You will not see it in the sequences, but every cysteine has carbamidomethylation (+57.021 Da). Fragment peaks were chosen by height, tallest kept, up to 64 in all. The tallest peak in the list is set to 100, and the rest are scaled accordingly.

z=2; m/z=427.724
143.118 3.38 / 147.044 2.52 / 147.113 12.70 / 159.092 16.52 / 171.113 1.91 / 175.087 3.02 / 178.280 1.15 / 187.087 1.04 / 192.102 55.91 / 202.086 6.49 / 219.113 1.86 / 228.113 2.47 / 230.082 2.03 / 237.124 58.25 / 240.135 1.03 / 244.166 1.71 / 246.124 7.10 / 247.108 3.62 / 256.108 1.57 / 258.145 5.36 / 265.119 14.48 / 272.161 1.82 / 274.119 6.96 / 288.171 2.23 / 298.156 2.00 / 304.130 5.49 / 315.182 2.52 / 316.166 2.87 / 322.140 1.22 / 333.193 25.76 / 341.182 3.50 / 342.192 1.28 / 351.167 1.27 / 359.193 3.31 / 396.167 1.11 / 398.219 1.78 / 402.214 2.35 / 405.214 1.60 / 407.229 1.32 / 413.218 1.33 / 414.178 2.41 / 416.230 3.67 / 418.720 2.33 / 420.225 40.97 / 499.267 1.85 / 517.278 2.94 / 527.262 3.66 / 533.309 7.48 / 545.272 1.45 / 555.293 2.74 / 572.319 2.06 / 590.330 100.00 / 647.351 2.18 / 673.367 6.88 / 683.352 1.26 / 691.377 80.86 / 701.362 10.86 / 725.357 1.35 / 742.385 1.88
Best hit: YTGISWK
Confidence: 0.99
PTMs: none
Chemical formula: C41H59N9O11
Theoretical neutral mass: 853.4334 Da
Bond coverage: 6 of 6
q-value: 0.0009
Labelled peaks:
590.330,y5
691.377,y6
237.124,a2
420.225,y3
333.193,y2
159.092,immonium W
265.119,b2
147.113,y1
533.309,y4
246.124,int SW-CO
274.119,int SW
673.367,y6-H2O
304.130,b3-H2O
258.145,int GIS
247.108,b2-H2O
143.118,int GI-CO
359.193,int TGIS
316.166,y2-NH3
315.182,y2-H2O
402.214,y3-H2O
418.720,p-H2O++
572.319,y5-H2O
171.113,int GI
272.161,int TGI
256.108,int SW-H2O
322.140,b3
240.135,int GIS-H2O

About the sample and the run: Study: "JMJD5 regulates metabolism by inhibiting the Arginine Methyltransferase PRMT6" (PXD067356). Species in the dataset: Homo sapiens and Mus musculus. Sample details: genotype: JMJD5 catalytically dead mutant. Digestion was done with trypsin. Spectra were acquired by HCD fragmentation; the instrument was Orbitrap Fusion Lumos.